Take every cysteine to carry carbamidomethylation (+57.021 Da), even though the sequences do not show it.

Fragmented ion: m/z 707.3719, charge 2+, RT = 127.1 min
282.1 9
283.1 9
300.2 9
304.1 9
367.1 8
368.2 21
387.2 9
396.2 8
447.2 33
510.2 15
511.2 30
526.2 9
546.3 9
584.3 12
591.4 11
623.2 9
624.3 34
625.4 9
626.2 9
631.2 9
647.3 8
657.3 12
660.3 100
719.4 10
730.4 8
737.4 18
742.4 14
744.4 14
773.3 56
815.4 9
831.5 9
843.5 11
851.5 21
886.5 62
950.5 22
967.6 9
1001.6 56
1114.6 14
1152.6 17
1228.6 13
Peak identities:
304.1,y(2)
447.2,y(3)
546.3,y(4)
660.3,y(5)
773.3,y(6)
387.2,y(6)^2
886.5,y(7)
1001.6,y(8)
1114.6,y(9)
1228.6,y(10)
300.2,b(3)
967.6,b(9)
282.1,b(3)-18
396.2,b(4)-17
510.2,b(5)-18
511.2,b(5)-17
623.2,b(6)-18
624.3,b(6)-17
737.4,b(7)-17
851.5,b(8)-17
950.5,b(9)-17
625.4,b(6)-17 isotope
Peptide call: QGNIDLINVE[+14.0157]ER (medium); alternatively QGNIDLINVEE[+14.0157]R (very low)
Localization is not certain.
Taxon: Leishmania donovani
Observed mass: 1412.729 Da

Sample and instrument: The material is from Leishmania donovani. Experimental condition: strain: HU3; material: promastigote cells; time: mid-logarithmic growth phase; medium: RPMI with 10% fetal bovine serum and hemin. Protein cleavage by trypsin. The data come from LTQ Orbitrap Velos. Fragments were measured at unit resolution, so match them within 0.5 m/z.